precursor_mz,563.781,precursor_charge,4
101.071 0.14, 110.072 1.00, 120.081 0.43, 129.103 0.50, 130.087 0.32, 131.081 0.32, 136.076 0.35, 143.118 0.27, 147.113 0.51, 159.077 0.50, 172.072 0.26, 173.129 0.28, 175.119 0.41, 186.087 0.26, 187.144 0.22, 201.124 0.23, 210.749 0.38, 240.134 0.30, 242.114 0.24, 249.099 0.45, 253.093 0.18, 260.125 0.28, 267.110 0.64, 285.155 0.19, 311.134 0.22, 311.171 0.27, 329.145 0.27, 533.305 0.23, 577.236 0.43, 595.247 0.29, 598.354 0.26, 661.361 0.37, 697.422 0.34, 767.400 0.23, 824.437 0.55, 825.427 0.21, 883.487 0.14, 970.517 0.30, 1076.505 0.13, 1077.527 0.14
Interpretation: EHPSGSIANGIIDHYQTTGVR
Confidence in the match: 90%
Bond coverage: 7 of 20
Measured neutral mass: 2251.095 Da
Order taken from the database: E1-H2, P3-S6, I7-I12, D13-H14, T17-V20
Peak labels: 110.072 H immonium; 267.110 b2; 824.437 y7; 249.099 b2-H2O; 577.236 b6-H2O; 175.119 y1; 661.361 y6; 136.076 Y immonium; 595.247 b6; 260.125 int(TTG); 329.145 int(PSGS); 242.114 int(PSG); 533.305 y5; 285.155 int(NGI); 101.071 Q immonium; 1076.505 y9

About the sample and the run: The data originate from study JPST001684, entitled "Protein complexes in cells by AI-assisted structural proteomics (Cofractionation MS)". Sample from Bacillus subtilis subsp. subtilis str. 168. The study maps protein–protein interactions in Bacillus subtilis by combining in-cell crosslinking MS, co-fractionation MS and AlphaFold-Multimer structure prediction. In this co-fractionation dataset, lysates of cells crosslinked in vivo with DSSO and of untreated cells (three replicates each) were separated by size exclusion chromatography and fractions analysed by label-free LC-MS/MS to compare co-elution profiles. Experimental condition: strain: 168. Enzyme used for proteolysis: trypsin. These spectra were measured on Q Exactive.